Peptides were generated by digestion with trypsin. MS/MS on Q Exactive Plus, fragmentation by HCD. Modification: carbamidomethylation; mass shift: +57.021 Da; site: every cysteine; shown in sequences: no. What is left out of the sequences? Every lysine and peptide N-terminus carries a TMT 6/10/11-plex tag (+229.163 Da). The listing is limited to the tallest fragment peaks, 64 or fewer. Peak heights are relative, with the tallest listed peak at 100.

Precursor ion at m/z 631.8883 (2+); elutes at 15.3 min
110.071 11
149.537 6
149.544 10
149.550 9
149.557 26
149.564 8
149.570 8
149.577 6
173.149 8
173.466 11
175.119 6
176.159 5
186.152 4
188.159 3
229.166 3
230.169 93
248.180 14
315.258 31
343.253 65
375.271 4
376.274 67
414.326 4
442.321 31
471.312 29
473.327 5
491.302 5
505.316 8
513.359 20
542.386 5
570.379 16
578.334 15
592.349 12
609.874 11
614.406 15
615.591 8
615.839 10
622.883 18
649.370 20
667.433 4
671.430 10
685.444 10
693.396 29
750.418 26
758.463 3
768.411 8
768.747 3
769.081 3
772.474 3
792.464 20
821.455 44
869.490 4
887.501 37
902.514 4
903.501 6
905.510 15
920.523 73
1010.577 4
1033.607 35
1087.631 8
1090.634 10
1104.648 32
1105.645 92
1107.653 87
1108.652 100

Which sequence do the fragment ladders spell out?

Precursor m/z 631.8883, charge 2+, neutral mass 1261.762 Da.

The y ladder begins at 19.018 (water plus a proton) and is read from the C-terminus:
y1 376.274: +357.256 = K(+229.16)
y2 491.302: +115.028 = D
y3 578.334: +87.032 = S
y4 649.370: +71.036 = A
y5 750.418: +101.048 = T
y6 821.455: +71.037 = A
y7 920.523: +99.068 = V
Delta mass, final y ion to intact peptide (MH+): 342.25 = L/I with the terminal +229.16

b ladder, read from the N-terminal end, beginning with a proton (1.007):
b1 343.253: +342.246 = L/I with the terminal +229.16
b2 442.321: +99.068 = V
b3 513.359: +71.038 = A
b4 614.406: +101.047 = T
b5 685.444: +71.038 = A
b6 772.474: +87.030 = S
b7 887.501: +115.027 = D
The whole peptide (MH+ - H2O) lies 357.26 above the last b ion, matching K(+229.16)

The matching peptide is LVATASDK; 1261.765 Da is its calculated mass. The steps do not tell L from I, so the letters chosen there are not shown by the ladders.

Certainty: 0.99
Identified fragments: intact tag 230.169; a1 315.258; b1 343.253; y1 376.274; a2 414.326; b2 442.321; y2 491.302; b3 513.359; y3 578.334; b4 614.406; parent-H2O^2 622.883; y4 649.370; b5-H2O 667.433; b5 685.444; y5 750.418; b6 772.474; y6 821.455; b7-H2O 869.490; b7 887.501; y7-H2O 902.514; y7-NH3 903.501; y7 920.523